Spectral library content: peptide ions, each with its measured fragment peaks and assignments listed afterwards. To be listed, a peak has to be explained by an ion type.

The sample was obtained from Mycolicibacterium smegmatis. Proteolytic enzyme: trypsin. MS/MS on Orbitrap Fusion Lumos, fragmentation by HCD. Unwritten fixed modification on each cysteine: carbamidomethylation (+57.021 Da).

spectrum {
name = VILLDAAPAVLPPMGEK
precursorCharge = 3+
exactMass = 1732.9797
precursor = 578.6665
#Ion m/z,int,label
141.102,306,AP-CO internal
147.112,547,y1
169.096,833,AP internal
185.164,1942,a2
213.158,1107,b2
268.165,977,PAV internal
326.243,635,b3
329.663,1859,y6(2+)
371.192,801,LDAA internal
519.784,831,y10(2+)
561.268,2012,y5
640.308,809,y6-H2O
658.320,9999,y6
696.425,1577,b7
771.404,1579,y7
870.472,1041,y8
1038.560,1199,y10
}
Confidence: 99%